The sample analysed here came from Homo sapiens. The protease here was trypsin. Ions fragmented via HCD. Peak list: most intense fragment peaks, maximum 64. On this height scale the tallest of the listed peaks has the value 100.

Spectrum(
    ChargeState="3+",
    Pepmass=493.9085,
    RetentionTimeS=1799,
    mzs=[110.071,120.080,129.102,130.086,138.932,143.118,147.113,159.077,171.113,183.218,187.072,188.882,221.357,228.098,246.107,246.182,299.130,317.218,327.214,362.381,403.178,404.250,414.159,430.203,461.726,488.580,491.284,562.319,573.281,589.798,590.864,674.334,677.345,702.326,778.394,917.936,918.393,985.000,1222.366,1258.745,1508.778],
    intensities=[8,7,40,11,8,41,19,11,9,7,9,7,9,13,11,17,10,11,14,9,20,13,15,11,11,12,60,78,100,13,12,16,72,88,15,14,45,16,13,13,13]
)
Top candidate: [Acetyl]-RKMDETDASSAVK (0.98)
Elemental formula: C59H102N18O24S
Theoretical neutral mass: 1478.7035 Da
Mass error: +0.1 ppm
Explained intensity: 73%
Cleavages seen: 10 of 12
Observed mass: 1478.704 Da
Fragment annotation: y1-H2O = 129.10; y1-NH3 = 130.09; internal AV-CO = 143.12; y1 = 147.11; internal AS = 159.08; internal AV = 171.11; internal DA = 187.07; internal ASS-H2O = 228.10; internal ASS = 246.11; y2 = 246.18; y3 = 317.22; b2 = 327.21; y4 = 404.25; y5 = 491.28; y6 = 562.32; b4 = 573.28; y7 = 677.35; b5 = 702.33; y8 = 778.39; b7 = 918.39